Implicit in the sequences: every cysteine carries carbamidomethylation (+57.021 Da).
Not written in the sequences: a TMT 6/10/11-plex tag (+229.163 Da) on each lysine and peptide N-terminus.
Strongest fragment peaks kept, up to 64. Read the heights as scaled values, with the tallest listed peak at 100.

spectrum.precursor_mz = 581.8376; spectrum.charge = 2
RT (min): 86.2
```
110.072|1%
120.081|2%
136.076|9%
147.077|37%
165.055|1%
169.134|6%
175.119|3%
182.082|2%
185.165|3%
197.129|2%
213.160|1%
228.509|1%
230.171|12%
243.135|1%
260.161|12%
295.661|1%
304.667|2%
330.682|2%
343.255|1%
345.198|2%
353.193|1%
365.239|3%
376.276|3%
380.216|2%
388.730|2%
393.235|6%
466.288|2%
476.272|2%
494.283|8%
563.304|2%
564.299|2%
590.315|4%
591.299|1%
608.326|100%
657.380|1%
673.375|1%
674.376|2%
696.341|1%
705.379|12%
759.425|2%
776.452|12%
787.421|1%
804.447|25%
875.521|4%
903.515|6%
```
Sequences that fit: {"YTNPVVIQ": "confident"}
Modified residues: only the fixed ones | Elemental formula: C51[13C]4H88N11[15N]O15 | Calculated mass: 1161.6597 Da | Precursor mass error: +0.8 ppm
Peak assignments: b3 608.326 | y1 147.077 | b5 804.447 | cleaved tag 230.171 | a5 776.452 | b4 705.379 | y2 260.161 | Imm-Y 136.076 | b2 494.283 | b6 903.515 | b1 393.235 | int. PV-CO 169.134 | b3-H2O 590.315 | a6 875.521 | int. VI-CO 185.165 | a1 365.239 | b2-H2O 476.272 | int. PV 197.129 | a2 466.288 | b3-NH3 591.299 | y2-NH3 243.135 | int. VI 213.160 | b5-NH3 787.421

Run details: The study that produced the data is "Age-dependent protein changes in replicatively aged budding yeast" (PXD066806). Sampled organism(s): Saccharomyces cerevisiae. Conditions of this sample: strain: BY4743 (diploid); material: isolated nuclei. Digestion enzyme: trypsin. MS used: Q Exactive.